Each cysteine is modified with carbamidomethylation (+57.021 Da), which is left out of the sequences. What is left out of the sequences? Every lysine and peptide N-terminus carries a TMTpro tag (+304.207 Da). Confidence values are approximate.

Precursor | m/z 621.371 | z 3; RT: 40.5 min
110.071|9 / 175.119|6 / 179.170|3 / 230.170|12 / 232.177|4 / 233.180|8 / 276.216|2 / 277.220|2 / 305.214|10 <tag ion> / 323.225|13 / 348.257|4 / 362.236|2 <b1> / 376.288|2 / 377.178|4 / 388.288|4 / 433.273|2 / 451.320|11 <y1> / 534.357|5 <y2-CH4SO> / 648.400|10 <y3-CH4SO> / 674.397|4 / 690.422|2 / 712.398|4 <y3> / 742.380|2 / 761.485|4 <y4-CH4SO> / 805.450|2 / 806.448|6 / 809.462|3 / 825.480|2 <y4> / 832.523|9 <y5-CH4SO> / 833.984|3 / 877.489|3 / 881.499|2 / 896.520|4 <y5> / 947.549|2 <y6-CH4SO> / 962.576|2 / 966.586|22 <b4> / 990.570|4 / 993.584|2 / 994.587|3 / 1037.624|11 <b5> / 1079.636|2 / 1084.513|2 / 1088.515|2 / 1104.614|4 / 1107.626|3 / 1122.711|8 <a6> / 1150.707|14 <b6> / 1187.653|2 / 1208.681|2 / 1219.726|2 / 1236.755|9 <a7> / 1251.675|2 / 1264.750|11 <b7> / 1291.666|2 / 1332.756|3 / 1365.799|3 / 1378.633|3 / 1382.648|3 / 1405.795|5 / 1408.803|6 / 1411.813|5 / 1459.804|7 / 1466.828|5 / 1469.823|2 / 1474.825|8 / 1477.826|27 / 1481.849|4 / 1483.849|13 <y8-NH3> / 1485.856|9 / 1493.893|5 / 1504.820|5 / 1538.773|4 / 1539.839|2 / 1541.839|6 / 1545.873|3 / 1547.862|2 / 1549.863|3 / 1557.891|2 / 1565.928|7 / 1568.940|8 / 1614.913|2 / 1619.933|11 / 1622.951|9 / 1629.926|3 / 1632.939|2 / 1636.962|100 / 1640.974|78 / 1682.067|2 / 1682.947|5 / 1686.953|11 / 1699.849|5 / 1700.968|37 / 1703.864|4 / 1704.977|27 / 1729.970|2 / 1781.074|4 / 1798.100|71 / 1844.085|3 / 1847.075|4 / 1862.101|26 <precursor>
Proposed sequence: GGKN[Deamidated]AINM[Oxidation]K - medium

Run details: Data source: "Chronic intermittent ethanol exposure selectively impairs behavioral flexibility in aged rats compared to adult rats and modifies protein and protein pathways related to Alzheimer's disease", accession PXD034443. Species of origin: Rattus norvegicus. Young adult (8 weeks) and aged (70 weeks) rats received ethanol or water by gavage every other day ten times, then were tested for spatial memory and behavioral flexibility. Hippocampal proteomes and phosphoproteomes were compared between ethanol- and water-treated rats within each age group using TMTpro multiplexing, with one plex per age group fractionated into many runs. Sample details: material: hippocampus; time: aged (70 weeks old at start); tmt mix: ethanol gavage and water gavage rats; fraction: 11. The protein sample was treated with trypsin for digestion. The instrument was Q Exactive HF.